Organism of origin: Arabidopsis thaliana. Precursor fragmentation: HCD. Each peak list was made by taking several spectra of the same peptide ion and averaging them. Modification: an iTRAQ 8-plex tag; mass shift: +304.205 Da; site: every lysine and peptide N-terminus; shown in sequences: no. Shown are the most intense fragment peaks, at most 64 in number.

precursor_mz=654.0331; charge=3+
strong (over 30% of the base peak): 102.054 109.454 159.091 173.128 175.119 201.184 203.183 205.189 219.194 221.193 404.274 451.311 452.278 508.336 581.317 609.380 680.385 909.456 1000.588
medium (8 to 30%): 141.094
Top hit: FEVNDLESLTGK
Probability correct: 99%
Modifications: only the fixed ones | Chemical formula: C73[13C]14H142N20[15N]2O28 | Bond coverage: 7 of 11 | From protein: Magnesium protoporphyrin IX methyltransferase, chloroplastic (CHLM, Q9SW18) | Protein's organism: Arabidopsis thaliana | Order taken from the database: N4-D5, L6-L9
Peak annotations: 581.317 b2, 909.456 b5, 508.336 y2, 452.278 b1, 451.311 y1, 609.380 y3, 680.385 b3, 102.054 imm(E)